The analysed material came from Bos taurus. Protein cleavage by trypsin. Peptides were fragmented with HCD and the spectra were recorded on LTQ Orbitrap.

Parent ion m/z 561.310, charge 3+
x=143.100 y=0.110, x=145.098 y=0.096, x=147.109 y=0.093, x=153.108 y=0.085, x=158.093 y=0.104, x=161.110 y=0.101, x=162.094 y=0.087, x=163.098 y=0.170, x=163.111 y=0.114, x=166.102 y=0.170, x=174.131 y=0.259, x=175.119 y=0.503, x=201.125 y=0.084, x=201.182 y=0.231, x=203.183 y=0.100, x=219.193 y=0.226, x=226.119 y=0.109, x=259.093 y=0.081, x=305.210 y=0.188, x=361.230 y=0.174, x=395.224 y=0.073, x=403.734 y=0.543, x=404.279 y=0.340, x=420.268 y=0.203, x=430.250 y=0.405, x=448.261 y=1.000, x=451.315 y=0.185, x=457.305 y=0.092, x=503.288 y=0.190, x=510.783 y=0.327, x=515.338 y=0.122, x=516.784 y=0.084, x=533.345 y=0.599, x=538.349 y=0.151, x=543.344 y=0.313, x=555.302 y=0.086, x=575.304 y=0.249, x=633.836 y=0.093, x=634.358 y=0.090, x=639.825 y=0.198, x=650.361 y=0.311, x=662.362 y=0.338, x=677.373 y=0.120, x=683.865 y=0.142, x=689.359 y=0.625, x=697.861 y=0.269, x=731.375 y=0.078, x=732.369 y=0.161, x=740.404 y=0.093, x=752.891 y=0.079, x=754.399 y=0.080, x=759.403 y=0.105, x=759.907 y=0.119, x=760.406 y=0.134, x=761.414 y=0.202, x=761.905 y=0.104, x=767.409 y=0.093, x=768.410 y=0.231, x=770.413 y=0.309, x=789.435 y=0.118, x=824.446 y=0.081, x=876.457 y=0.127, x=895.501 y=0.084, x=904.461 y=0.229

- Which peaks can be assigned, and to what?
  175.119 is y1 +R | 503.288 is y4 +SQL | 650.361 is y5 +F | 403.734 is y6^2+ +R | 510.783 is y8^2+ +VD | 575.304 is y9^2+ +E | 639.825 is y10^2+ +E | 404.279 is b1 +[iTRAQ8plex]-V | 662.362 is b3 +EE | 876.457 is b5 +VD | 516.784 is b6^2+ +R | 633.836 is b8^2+ +FS | 697.861 is b9^2+ +Q | 754.399 is b10^2+ +L | 158.093 is y1-NH3 | 789.435 is y6-NH3 | 395.224 is y6-NH3^2+ | 904.461 is y7-NH3 | 689.359 is b9-NH3^2+ | 555.302 is precursor-H2O^3+ | 305.210 is tag ion

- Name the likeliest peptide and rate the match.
  [iTRAQ8plex]-VEEVDRFSQLR (0.99)

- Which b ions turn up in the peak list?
  b1, b3, b5, b6, b8, b9 and b10.

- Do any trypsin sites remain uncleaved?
  1 (after R6).

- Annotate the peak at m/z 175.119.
  The ion observed at m/z 175.119 is y1. It represents the last residue (R), charge 1+.

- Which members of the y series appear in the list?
  y1, y4, y5, y6, y8, y9 and y10.